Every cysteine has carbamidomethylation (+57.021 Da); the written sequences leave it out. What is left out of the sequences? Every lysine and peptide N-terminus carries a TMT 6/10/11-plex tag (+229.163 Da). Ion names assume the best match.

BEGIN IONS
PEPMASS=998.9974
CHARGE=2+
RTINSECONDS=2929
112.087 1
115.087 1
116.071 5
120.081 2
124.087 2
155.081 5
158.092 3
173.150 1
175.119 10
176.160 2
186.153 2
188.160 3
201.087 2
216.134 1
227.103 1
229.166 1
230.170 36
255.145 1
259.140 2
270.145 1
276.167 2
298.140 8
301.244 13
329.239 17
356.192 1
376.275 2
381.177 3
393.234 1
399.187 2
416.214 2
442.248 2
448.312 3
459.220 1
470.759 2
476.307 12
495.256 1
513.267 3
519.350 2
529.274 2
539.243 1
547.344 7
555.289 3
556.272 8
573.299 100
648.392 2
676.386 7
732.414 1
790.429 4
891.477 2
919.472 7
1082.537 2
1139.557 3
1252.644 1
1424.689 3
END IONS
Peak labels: 175.12: y1 +R, 276.17: y2 +T, 573.30: y5 +PGE[+14.0157], 329.24: b1 +V, 476.31: b2 +F, 547.34: b3 +A, 676.39: b4 +E, 790.43: b5 +N, 919.47: b6 +E, 1082.54: b7 +Y, 1139.56: b8 +G, 1252.64: b9 +I, 1424.69: b11 +GD, 158.09: y1-NH3, 259.14: y2-NH3, 459.22: y4-NH3, 555.29: y5-H2O, 556.27: y5-NH3, 301.24: a1, 448.31: a2, 519.35: a3, 648.39: a4, 891.48: a6, 155.08: internal PG, 201.09: internal AE, 298.14: internal PGE[+14.0157], 399.19: internal PGE[+14.0157]T, 112.09: immonium R-NH3, 120.08: immonium F, 230.17: cleaved tag
Likeliest peptide: VFAENEYGIGDPGE[+14.0157]TR 0.85
Theoretical neutral mass: 1995.9741 Da; Precursor mass error: +3.1 ppm; Intensity explained: 86%; Cleavages seen: 12 of 15; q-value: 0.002; Organism: Mus musculus; Observed mass: 1995.980 Da

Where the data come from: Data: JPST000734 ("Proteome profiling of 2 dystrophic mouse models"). Taxon: Mus musculus. Recorded for this sample: strain: C57BL/6 background; material: tibialis anterior muscle; health: mixed: healthy and Duchenne muscular dystrophy models; time: 16 weeks of age; multiplexed genotypes: wild type, mdx, mdx52 (3 mice each); fraction: IEF fraction 21. For digestion, trypsin was used. The instrument in this experiment was Q Exactive; ions were fragmented by HCD.